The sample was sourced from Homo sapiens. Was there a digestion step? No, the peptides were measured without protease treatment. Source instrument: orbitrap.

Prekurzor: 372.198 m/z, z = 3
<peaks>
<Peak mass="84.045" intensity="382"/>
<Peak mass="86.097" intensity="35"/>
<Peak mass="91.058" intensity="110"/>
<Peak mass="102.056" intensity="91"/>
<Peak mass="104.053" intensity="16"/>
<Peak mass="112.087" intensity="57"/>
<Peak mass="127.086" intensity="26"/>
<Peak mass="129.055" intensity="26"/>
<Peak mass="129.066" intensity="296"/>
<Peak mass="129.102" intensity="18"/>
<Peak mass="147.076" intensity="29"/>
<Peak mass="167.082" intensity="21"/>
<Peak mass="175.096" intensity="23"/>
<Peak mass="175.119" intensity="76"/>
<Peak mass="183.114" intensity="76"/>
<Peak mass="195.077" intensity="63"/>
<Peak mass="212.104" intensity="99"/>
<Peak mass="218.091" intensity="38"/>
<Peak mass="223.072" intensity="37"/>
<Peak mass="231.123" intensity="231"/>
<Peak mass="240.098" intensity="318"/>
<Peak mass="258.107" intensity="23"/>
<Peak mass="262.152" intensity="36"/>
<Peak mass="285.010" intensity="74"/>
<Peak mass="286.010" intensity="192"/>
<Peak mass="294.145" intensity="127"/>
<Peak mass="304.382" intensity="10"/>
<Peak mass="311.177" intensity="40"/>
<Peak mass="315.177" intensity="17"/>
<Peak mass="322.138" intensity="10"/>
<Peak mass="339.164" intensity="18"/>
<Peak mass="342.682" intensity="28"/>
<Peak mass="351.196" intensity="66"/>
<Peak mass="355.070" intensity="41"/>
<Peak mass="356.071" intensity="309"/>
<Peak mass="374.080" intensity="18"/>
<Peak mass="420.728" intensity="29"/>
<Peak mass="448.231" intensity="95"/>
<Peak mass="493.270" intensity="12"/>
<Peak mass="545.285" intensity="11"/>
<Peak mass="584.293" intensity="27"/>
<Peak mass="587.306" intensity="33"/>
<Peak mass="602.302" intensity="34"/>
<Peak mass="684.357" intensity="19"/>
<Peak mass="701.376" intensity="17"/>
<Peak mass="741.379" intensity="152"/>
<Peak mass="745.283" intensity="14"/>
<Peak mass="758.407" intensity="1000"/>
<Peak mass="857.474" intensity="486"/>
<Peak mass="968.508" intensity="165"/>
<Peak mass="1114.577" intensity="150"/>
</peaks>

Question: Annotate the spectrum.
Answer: y1 = 175.119; y2 = 262.152; y3 = 448.231; y5^2+ = 351.196; y6 = 758.407; y7 = 857.474; y8^2+ = 493.270; b2 = 258.107; y4-NH3 = 587.306; y5-NH3 = 684.357; y5-NH3^2+ = 342.682; y6-NH3 = 741.379; y7-NH3^2+ = 420.728; y8-NH3 = 968.508; b2-H2O = 240.098; b3-H2O = 339.164; a1 = 102.056; prec = 1114.577; immonium E-H2O = 84.045; immonium R-NH3 = 112.087

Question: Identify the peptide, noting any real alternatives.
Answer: EQVGPRWSR
Estimated probability: 99%
Close rivals: none